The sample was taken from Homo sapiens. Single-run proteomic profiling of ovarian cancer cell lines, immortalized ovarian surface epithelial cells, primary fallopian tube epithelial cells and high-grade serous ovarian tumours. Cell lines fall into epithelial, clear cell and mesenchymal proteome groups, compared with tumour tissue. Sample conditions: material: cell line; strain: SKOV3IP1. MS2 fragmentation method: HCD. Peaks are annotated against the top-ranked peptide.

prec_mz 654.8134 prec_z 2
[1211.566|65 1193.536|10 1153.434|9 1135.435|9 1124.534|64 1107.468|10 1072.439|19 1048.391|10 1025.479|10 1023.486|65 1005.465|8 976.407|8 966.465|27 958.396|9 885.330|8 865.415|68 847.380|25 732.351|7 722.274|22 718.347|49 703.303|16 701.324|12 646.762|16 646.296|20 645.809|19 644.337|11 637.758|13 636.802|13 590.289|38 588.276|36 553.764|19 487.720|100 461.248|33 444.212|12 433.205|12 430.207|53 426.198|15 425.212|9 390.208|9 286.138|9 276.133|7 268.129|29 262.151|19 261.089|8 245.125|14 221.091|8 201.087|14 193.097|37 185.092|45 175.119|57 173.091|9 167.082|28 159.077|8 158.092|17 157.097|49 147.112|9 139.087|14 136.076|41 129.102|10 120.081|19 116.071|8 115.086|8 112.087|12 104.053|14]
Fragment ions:
y1 175.119
y2 262.151
y3 390.208
y4 461.248
y5 590.289
y6 718.347
y7 865.415
y8 966.465
y9 1023.486
y10 1124.534
y11 1211.566
b2 185.092
b3 286.138
b5 444.212
y1-NH3 158.092
y2-NH3 245.125
y10-H2O²⁺ 553.764
b2-H2O 167.082
b3-H2O 268.129
b5-H2O 426.198
b7-H2O 701.324
a2 157.097
precursor-H2O²⁺ 645.809
precursor-NH3²⁺ 646.296
internal TG 159.077
internal EA-CO 173.091
internal EA 201.087
internal FQ 276.133
imm. R-NH3 112.087
imm. F 120.081
Suggested sequence: PSTGTFQEAQSR, high, 99%
Chemical formula: C54H85N17O21; Calculated mass: 1307.6106 Da; Precursor error: +1.3 ppm; Intensity explained: 59%; Cleavages seen: 11 of 11; Protein's organism: Homo sapiens; Observed mass: 1307.612 Da; Residues the ladder does not order: none